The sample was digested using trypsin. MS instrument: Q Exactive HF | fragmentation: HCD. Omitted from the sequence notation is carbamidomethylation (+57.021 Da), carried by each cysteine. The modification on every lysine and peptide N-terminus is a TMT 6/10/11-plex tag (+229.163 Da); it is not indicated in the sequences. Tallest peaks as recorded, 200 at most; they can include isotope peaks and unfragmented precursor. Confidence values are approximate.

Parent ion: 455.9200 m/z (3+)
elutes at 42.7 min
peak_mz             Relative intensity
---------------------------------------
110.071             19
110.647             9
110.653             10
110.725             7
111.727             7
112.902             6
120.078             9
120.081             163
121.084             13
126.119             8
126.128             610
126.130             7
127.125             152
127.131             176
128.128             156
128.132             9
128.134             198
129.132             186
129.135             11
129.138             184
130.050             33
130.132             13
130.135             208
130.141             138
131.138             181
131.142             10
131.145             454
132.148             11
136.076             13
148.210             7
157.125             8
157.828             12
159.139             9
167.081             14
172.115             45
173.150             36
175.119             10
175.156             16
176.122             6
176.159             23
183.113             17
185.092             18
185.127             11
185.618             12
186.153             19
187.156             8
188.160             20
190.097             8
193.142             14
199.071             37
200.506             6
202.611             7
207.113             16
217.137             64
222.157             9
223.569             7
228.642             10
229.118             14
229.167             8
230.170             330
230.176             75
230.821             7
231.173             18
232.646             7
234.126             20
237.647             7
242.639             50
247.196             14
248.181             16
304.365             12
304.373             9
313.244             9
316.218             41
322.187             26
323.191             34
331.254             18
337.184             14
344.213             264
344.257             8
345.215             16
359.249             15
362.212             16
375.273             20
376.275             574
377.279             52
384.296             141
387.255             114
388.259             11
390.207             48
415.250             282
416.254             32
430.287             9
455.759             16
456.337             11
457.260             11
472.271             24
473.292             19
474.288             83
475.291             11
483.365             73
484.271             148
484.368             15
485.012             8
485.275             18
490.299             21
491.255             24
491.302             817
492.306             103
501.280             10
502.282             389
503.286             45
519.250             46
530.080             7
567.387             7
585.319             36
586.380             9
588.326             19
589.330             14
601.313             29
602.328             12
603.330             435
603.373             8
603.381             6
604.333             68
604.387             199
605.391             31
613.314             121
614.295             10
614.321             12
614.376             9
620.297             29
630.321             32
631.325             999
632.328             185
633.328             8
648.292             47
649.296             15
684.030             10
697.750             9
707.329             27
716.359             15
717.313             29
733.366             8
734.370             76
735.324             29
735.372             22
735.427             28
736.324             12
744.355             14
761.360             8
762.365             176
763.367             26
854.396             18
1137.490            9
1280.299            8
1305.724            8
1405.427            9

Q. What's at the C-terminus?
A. Lysine (K).

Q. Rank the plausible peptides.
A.
#1 NASEMIDK (99%)

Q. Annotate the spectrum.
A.
  631.325 b4+
  491.302 y2+
  126.128 tag reporter
  376.275 y1+
  131.145 tag reporter
  603.330 a4+
  502.282 b3+
  230.170 whole tag
  415.250 b2+
  344.213 b1+
  130.135 tag reporter
  604.387 y3+
  128.134 tag reporter
  129.132 tag reporter
  632.328 b4+ isotope
  129.138 tag reporter
  131.138 tag reporter
  127.131 tag reporter
  762.365 b5+
  128.128 tag reporter
  127.125 tag reporter
  484.271 b3-H2O+
  130.141 tag reporter
  613.314 b4-H2O+
  387.255 a2+
  492.306 y2+ isotope
  474.288 a3+
  734.370 a5+
  604.333 a4+ isotope
  377.279 y1+ isotope
  503.286 b3+ isotope
  316.218 a1+
  416.254 b2+ isotope
  605.391 y3+ isotope
  735.427 y4+
  763.367 b5+ isotope
  735.372 a5+ isotope
  473.292 y2-H2O+
  485.275 b3-H2O+ isotope
  231.173 whole tag isotope
  345.215 b1+ isotope
  359.249 y1-NH3+
  229.118 int(ID)
  744.355 b5-H2O+
  130.132 tag reporter
  614.321 b4-H2O+ isotope
  388.259 a2+ isotope
  475.291 a3+ isotope
  129.135 tag reporter
  132.148 tag reporter isotope
  131.142 tag reporter
  614.295 b4-NH3+
  586.380 y3-H2O+
  128.132 tag reporter
  126.119 tag reporter
  633.328 b4+ 2nd isotope
  126.130 tag reporter

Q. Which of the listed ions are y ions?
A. y1, y2, y3 and y4.